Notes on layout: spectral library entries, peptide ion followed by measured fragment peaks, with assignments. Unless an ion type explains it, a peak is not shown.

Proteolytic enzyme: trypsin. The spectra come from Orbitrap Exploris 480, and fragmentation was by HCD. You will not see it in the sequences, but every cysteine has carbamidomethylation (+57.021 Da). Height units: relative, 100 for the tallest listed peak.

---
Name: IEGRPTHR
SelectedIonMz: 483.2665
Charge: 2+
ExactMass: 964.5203
Mz: [835.4155, 791.4144, 773.4053, 763.4193, 706.3734, 654.3558, 510.2775, 493.2514, 492.2679, 474.7545, 474.2618, 456.2557, 439.2291, 428.2625, 426.7258, 418.2112, 396.2098, 362.2037, 353.6904, 353.1992, 312.1774, 295.1518, 255.6425, 243.1337, 215.1386, 214.1295, 175.1189, 158.0925, 157.1089]
intensity: [33, 38, 2, 19, 33, 4, 44, 4, 3, 39, 12, 16, 3, 3, 6, 8, 3, 100, 8, 2, 5, 2, 3, 14, 22, 4, 89, 6, 4]
ann: ["y7-NH3", "b7", "b7-H2O", "a7", "y6-NH3", "b6", "y4", "y4-NH3", "y4-H2O", "precursor-NH3++", "precursor-H2O++", "b4", "b4-NH3", "a4", "y7++", "y7-NH3++", "b7++", "y6++", "y6-NH3++", "y6-H2O++", "y2", "y2-NH3", "y4++", "b2", "a2", "GR internal", "y1", "y1-NH3", "y1-H2O"]
Estimated confidence: very strong, 98%